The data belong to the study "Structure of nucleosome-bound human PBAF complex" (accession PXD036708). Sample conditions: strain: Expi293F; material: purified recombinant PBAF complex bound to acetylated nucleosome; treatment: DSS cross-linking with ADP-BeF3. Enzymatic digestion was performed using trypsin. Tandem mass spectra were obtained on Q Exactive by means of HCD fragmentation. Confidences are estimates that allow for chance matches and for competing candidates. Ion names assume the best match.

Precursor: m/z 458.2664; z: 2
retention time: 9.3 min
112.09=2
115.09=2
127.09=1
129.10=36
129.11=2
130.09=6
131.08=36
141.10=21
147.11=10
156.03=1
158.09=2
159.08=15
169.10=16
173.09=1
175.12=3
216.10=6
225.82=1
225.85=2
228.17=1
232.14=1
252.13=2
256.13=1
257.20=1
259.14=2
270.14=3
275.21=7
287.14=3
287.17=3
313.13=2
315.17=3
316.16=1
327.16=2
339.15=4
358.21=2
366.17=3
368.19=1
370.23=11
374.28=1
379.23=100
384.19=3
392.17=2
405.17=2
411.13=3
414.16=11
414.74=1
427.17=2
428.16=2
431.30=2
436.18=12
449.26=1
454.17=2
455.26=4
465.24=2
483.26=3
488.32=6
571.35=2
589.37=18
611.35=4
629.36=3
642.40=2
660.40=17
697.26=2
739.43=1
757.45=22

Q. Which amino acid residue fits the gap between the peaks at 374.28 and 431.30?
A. The residue mass of glycine (G) is 57.02, which matches the gap of 57.02.

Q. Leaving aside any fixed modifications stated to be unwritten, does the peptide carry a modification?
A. No reportable modification.

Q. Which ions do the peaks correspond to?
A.
  147.11 y1
  275.21 y2
  374.28 y3
  431.30 y4
  488.32 y5
  589.37 y6
  660.40 y7
  757.45 y8
  379.23 y8 2+
  159.08 b2
  256.13 b3
  327.16 b4
  129.10 y1-H2O
  130.09 y1-NH3
  257.20 y2-H2O
  571.35 y6-H2O
  642.40 y7-H2O
  370.23 y8-H2O 2+
  131.08 a2
  449.26 precursor-H2O 2+
  141.10 int(AP-CO)
  169.10 int(AP)
  173.09 int(AT)
  216.10 int(TGG)
  228.17 int(VK)
  252.13 int(PAT-H2O)
  270.14 int(PAT)
  315.17 int(TGGV)
  384.19 int(PATGG)
  483.26 int(PATGGV)

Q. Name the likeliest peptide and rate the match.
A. SAPATGGVKK - 99%

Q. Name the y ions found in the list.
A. y1, y2, y3, y4, y5, y6, y7 and y8.

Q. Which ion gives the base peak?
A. At m/z 379.23 the ion is y8 2+, which denotes the last 8 residues (PATGGVKK), charge 2+.

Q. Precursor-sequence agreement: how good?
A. The computed m/z is 458.2665; the error is therefore -0.3 ppm.